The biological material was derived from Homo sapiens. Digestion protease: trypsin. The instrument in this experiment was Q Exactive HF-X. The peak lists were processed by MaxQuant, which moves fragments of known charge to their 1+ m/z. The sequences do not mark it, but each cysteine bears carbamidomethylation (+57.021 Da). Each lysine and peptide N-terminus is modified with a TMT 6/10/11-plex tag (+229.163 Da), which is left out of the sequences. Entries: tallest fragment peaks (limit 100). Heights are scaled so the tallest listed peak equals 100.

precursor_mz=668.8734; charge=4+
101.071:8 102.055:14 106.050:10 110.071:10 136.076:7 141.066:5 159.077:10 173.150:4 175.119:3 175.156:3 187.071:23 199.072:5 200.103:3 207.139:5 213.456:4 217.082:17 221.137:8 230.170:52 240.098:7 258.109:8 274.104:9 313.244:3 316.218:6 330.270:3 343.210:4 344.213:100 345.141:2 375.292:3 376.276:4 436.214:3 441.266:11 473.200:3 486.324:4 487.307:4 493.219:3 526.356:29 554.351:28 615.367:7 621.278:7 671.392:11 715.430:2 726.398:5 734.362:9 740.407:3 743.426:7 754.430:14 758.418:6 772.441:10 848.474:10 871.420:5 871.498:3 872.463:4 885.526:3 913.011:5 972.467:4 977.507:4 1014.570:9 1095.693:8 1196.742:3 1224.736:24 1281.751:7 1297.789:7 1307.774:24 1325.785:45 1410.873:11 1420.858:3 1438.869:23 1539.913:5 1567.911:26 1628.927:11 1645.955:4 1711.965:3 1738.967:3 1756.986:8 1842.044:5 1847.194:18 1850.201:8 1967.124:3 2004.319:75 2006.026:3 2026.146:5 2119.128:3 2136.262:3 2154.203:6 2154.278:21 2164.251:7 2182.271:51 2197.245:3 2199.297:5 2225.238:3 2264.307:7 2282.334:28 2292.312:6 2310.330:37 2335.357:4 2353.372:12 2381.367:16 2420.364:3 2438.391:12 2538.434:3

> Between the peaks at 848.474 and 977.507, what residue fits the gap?
Spacing 129.033 -> glutamate (E), residue mass 129.043.

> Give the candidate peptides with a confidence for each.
{"NPLPSKETIEQEKQAGES": "99%"}

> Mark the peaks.
101.07 immonium Q | 102.06 immonium E | 106.05 y1 | 159.08 int GE-CO | 187.07 int GE | 200.10 int QA | 217.08 y2-H2O | 230.17 whole tag | 240.10 int EQ-H2O | 258.11 int EQ | 274.10 y3-H2O | 316.22 a1 | 344.21 b1 | 345.14 y4-H2O | 441.27 b2 | 473.20 y5-H2O | 486.32 int KQ | 487.31 int KE | 526.36 a3 | 554.35 b3 | 615.37 int QEK | 671.39 int PSKE | 743.43 int QEKQ | 772.44 int PSKET | 848.47 y6 | 885.53 int PSKETI | 913.01 b12(2+) | 977.51 y7 | 1095.69 b6 | 1196.74 a7 | 1224.74 b7 | 1297.79 a8 | 1307.77 b8-H2O | 1325.79 b8 | 1410.87 a9 | 1420.86 b9-H2O | 1438.87 b9 | 1539.91 a10 | 1567.91 b10 | 2119.13 y15 | 2154.28 a13 | 2164.25 b13-H2O | 2182.27 b13 | 2282.33 a14 | 2292.31 b14-H2O | 2310.33 b14 | 2353.37 a15 | 2381.37 b15 | 2420.36 b16-H2O | 2438.39 b16